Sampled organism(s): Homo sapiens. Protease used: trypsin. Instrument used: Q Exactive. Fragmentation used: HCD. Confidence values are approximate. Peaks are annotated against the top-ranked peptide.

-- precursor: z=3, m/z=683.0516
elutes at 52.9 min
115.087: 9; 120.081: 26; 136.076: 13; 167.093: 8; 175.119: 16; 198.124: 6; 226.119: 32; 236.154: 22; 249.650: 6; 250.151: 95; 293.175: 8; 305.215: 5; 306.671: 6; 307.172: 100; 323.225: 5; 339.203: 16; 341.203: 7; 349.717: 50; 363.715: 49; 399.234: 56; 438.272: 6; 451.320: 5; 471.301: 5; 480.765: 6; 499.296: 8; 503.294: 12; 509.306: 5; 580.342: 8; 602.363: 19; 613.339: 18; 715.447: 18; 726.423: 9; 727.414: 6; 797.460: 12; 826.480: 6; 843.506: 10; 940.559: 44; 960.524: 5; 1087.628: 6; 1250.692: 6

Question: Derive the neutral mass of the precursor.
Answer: The value is 2046.133 Da, the product of (m/z − 1.00728) and 3.

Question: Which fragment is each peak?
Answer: 175.119 y1 +R; 503.294 y5; 602.363 y6 +V; 715.447 y7 +I; 843.506 y8 +Q; 940.559 y9 +P; 1087.628 y10 +F; 1250.692 y11 +Y; 499.296 b1 +[+304.2071]-H[+57.0215]; 250.151 b1²⁺; 613.339 b2 +N; 307.172 b2²⁺; 726.423 b3 +I; 363.715 b3²⁺; 797.460 b4 +A; 399.234 b4²⁺; 960.524 b5 +Y; 480.765 b5²⁺; 293.175 y6-NH3²⁺; 349.717 y7-NH3²⁺; 826.480 y8-NH3; 471.301 a1; 198.124 PQ-CO internal; 226.119 PQ internal; 339.203 PQI internal; 438.272 PQIV internal; 120.081 Imm-F; 136.076 Imm-Y; 305.215 whole tag

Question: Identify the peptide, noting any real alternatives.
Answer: [+304.2071]-H[+57.0215]NIAYFPQIVSVAAR
Reliability: 0.90

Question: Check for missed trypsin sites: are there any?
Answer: No, none.

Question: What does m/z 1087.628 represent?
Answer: m/z 1087.628 = y10; the last 10 residues (FPQIVSVAAR), charge 1+.

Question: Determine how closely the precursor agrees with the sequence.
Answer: Taking 683.0518 as the calculated m/z, the error equals -0.3 ppm.